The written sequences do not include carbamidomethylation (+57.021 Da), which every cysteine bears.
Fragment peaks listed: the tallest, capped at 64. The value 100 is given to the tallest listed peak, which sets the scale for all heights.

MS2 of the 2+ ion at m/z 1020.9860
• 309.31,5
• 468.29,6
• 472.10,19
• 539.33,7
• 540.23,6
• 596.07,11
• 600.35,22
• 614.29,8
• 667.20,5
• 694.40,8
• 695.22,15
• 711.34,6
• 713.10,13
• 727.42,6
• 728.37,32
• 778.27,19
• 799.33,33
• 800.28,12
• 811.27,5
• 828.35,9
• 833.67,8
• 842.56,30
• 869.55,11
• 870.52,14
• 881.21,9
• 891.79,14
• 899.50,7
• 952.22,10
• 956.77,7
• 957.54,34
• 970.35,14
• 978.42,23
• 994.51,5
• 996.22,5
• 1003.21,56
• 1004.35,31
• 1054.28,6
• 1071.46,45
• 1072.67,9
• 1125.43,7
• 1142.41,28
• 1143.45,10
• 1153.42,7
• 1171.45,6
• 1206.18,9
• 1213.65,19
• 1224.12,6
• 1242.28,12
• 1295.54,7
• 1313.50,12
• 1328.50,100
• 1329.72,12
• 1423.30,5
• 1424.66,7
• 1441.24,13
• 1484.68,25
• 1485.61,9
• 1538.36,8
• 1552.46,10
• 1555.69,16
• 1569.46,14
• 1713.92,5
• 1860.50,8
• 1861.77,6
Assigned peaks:
- y2, 309.31
- b4-H2O, 468.29
- y3, 472.10
- b5-H2O, 539.33
- b6-H2O, 596.07
- y4, 600.35
- b6, 614.29
- b7-H2O, 695.22
- y5-NH3, 711.34
- b7, 713.10
- y5, 728.37
- y15++, 778.27
- y6, 799.33
- b8-NH3, 811.27
- b8, 828.35
- y16++, 842.56
- y7, 870.52
- b9-H2O, 881.21
- y17++, 891.79
- b9, 899.50
- b10-H2O, 952.22
- y8, 957.54
- b10, 970.35
- y9-NH3, 1054.28
- y9, 1071.46
- y10-NH3, 1125.43
- y10, 1142.41
- y10 isotope, 1143.45
- b12-H2O, 1153.42
- b12, 1171.45
- y11, 1213.65
- b13, 1242.28
- b14-H2O, 1295.54
- b14, 1313.50
- y12, 1328.50
- b15-NH3, 1424.66
- y14, 1484.68
- y14 isotope, 1485.61
- b16-NH3, 1552.46
- y15, 1555.69
- b16, 1569.46
Peptide matches:
  EEVQAGVDAANSAAQQYQR[+6.0201] (prob. 99%)
Modifications: a heavy SILAC label on R19
Calculated monoisotopic mass: 2039.9604 Da
Error: -1.4 ppm
Share of listed intensity explained: 72%
Bonds covered: 16 of 18
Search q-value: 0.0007
Measured neutral mass: 2039.957 Da

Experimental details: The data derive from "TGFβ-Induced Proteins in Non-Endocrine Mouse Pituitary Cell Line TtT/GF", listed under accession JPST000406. Species sampled: Mus musculus. Sample details: strain: TtT/GF; material: cultured cells; silac mix: vehicle (light) and TGFβ (heavy); fraction: fraction 2. Cleaved with trypsin. Instrument | LTQ Orbitrap. Fragments were measured at unit resolution, so match them within 0.5 m/z.